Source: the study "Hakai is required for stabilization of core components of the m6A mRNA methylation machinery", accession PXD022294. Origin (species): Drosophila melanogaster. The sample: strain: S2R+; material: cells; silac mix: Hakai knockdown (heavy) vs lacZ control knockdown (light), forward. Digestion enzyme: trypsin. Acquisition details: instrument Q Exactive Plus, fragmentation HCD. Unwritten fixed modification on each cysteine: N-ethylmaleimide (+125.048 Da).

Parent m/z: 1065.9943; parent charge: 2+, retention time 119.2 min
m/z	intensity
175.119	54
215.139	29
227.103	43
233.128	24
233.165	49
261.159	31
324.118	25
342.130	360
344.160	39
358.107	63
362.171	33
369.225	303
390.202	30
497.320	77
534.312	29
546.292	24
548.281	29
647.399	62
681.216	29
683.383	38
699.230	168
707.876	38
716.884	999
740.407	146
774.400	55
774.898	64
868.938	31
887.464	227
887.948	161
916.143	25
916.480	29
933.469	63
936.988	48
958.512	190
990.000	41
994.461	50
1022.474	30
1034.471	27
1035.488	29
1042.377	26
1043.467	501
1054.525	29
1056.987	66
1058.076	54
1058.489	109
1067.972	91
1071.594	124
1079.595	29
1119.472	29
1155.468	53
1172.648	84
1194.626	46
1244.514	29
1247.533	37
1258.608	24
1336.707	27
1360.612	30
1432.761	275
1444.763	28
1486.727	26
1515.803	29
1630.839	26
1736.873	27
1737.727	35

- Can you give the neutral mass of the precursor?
  M = (m/z − 1.00728) × 2 = 2129.974 Da.

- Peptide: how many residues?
  The peptide has 18 residues.

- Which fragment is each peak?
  {"y1 +R": 175.119, "y3 +PP": 369.225, "y4 +K": 497.320, "y6 +GE": 683.383, "y7 +G": 740.407, "y9 +AF": 958.512, "y10 +L": 1071.594, "y11 +T": 1172.648, "y13 +PY": 1432.761, "y13++": 716.884, "y14++ +D": 774.400, "b2 +Q[Deamidated]C": 358.107, "b5 +PED": 699.230, "b10": 1244.514, "y13-H2O++": 707.876, "b5-H2O": 681.216, "b8-H2O": 1042.377, "b9-H2O": 1155.468, "precursor-H2O++": 1056.987, "internal TL": 215.139, "internal PE": 227.103, "internal PED-H2O": 324.118, "internal PED": 342.130, "internal PYT-H2O": 344.160, "internal PYT": 362.171, "internal PYTLA": 546.292, "y14++ M+1": 774.898}

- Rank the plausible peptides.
  Q[Deamidated]CPEDPYTLAFGGEKPPR 0.98

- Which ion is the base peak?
  mz=716.884; ion=y13++; description=the last 13 residues (PYTLAFGGEKPPR), charge 2+